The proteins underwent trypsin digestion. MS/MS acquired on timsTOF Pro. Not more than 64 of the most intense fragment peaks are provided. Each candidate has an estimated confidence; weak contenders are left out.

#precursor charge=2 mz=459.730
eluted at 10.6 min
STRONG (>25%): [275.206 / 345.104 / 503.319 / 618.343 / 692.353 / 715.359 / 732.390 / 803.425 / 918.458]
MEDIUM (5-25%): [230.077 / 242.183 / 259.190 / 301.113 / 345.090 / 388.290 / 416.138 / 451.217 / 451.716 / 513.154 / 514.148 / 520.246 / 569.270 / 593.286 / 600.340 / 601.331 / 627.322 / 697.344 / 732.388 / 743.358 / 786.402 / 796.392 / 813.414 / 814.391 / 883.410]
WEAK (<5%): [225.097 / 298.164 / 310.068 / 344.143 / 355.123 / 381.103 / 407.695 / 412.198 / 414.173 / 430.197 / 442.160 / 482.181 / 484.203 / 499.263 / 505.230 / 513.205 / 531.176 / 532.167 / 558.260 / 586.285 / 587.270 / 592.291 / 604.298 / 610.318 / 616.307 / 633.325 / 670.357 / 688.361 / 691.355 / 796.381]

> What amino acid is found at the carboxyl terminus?
K, lysine.

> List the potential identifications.
DANDDLKK, 0.99

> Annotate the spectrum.
- 275.206: y2
- 301.113: b3
- 344.143: internal DDL
- 345.104: internal NDD
- 388.290: y3
- 416.138: b4
- 451.217: p-NH3++
- 451.716: p-NH3++ iso1
- 503.319: y4
- 513.154: b5-H2O
- 600.340: y5-H2O
- 618.343: y5
- 715.359: y6-NH3
- 732.388: y6
- 786.402: y7-NH3
- 803.425: y7

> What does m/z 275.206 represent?
m/z 275.206, ion y2, the last 2 residues (KK), charge 1+.

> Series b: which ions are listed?
b3 and b4.